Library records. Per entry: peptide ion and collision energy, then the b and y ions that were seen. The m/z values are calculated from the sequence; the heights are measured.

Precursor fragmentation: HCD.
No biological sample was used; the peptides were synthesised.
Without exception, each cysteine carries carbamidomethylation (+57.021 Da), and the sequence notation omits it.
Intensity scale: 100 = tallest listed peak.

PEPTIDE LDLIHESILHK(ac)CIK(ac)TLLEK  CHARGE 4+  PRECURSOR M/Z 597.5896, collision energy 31
147.113 : 21 y1, 229.118 : 39 b2, 276.155 : 20 y2, 342.202 : 10 b3, 389.239 : 20 y3
502.324 : 10 y4, 592.345 : 3 b5, 603.371 : 35 y5, 608.852 : 8 y9 2+, 645.024 : 76 y15 3+
671.380 : 10 b11 2+, 677.382 : 10 y10 2+, 682.719 : 20 y16 3+, 720.413 : 23 y17 3+, 733.924 : 7 y11 2+
751.395 : 22 b12 2+, 758.756 : 100 y18 3+, 773.477 : 17 y6, 807.937 : 12 b13 2+, 808.420 : 12 b7
833.982 : 20 y13 2+, 898.503 : 33 y14 2+, 921.504 : 10 b8, 943.514 : 4 b15 2+, 967.032 : 37 y15 2+
1034.588 : 3 b9, 1046.591 : 17 y8, 1216.697 : 8 y9

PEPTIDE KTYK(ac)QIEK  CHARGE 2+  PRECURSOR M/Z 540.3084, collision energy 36
147.113 : 87 y1, 230.150 : 16 b2, 259.153 : 6 y4 2+, 276.155 : 50 y2, 282.163 : 6 b4 2+
346.192 : 12 b5 2+, 389.239 : 41 y3, 393.213 : 9 b3, 425.737 : 6 y6 2+, 476.261 : 3 y7 2+
517.298 : 44 y4, 687.404 : 53 y5, 691.377 : 37 b5, 804.461 : 19 b6, 850.467 : 81 y6
933.504 : 22 b7, 951.515 : 100 y7

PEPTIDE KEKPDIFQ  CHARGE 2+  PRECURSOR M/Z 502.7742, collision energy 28
147.076 : 100 y1, 258.145 : 5 b2, 294.145 : 50 y2, 356.205 : 4 b6 2+, 386.240 : 17 b3
407.229 : 19 y3, 429.740 : 10 b7 2+, 598.320 : 10 b5, 619.309 : 19 y5, 711.404 : 37 b6
747.404 : 14 y6, 858.472 : 75 b7, 876.446 : 22 y7

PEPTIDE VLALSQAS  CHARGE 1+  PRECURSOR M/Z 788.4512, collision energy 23
213.160 : 3 b2, 284.197 : 15 b3, 305.146 : 11 y3, 392.178 : 22 y4, 397.281 : 20 b4
484.313 : 13 b5, 505.262 : 16 y5, 576.299 : 16 y6, 612.372 : 49 b6, 683.409 : 100 b7

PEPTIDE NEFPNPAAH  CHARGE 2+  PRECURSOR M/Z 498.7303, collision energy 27
156.077 : 18 y1, 227.114 : 5 y2, 244.093 : 62 b2, 303.653 : 20 y6 2+, 377.188 : 15 y7 2+
391.161 : 38 b3, 395.204 : 35 y4, 509.247 : 9 y5, 606.299 : 100 y6, 753.368 : 42 y7

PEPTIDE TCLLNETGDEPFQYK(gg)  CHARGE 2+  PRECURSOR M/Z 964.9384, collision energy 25
261.156 : 69 y1, 262.086 : 52 b2, 375.170 : 77 b3, 424.219 : 100 y2, 488.254 : 24 b4
552.278 : 16 y3, 602.297 : 12 b5, 664.294 : 2 y10 2+, 699.346 : 5 y4, 731.339 : 21 b6
796.399 : 96 y5, 832.387 : 11 b7, 834.399 : 4 y13 2+, 889.408 : 2 b8, 914.415 : 2 y14 2+
925.441 : 16 y6, 1004.435 : 11 b9, 1040.468 : 8 y7, 1097.490 : 37 y8, 1133.478 : 23 b10
1198.537 : 49 y9, 1327.580 : 20 y10, 1377.599 : 6 b12, 1441.623 : 41 y11, 1505.658 : 9 b13
1554.707 : 17 y12, 1667.791 : 9 y13

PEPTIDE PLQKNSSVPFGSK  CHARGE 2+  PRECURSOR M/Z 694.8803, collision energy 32
147.113 : 10 y1, 211.144 : 17 b2, 234.145 : 8 y2, 291.166 : 17 y3, 339.203 : 27 b3
438.235 : 8 y4, 467.298 : 6 b4, 525.783 : 5 y10 2+, 535.287 : 100 y5, 589.812 : 11 y11 2+
634.356 : 7 y6, 646.354 : 14 y12 2+, 668.373 : 4 b6, 721.388 : 7 y7, 755.405 : 2 b7
808.420 : 17 y8, 854.473 : 20 b8, 922.463 : 37 y9, 1050.558 : 30 y10, 1098.594 : 3 b10
1178.616 : 12 y11, 1242.648 : 1 b12, 1291.700 : 3 y12